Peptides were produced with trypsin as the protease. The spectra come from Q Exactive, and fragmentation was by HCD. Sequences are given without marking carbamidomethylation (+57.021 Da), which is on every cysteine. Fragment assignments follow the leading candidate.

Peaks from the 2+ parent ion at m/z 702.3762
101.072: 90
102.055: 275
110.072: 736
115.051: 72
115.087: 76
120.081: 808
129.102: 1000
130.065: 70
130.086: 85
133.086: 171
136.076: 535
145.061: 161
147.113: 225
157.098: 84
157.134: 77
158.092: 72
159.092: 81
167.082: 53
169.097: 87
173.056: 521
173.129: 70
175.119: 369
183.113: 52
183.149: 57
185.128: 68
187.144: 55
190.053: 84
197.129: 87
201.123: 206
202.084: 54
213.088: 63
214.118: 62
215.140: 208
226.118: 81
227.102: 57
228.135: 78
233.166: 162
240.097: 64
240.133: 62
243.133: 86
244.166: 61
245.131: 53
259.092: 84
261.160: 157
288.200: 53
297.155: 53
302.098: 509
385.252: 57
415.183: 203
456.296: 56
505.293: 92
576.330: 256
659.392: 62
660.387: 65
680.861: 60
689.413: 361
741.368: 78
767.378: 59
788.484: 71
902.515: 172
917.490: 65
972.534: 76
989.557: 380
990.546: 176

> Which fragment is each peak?
102.055 E immonium, 129.102 y1-H2O, 130.086 y1-NH3, 145.061 a1, 147.113 y1, 173.056 b1, 302.098 b2, 415.183 b3, 505.293 y4, 576.330 y5, 689.413 y6, 788.484 y7, 972.534 y9-NH3, 989.557 y9

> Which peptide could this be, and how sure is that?
[Carbamyl]-EELSNVLAAMRK
Posterior probability: 0.90

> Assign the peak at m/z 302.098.
At m/z 302.098 the ion is b2, which denotes the first 2 residues (EE), charge 1+.

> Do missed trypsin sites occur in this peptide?
1 skipped, after R11.

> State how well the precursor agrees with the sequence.
A theoretical m/z of 702.3692 puts the error at +10.0 ppm.

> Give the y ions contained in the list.
y1, y4, y5, y6, y7 and y9.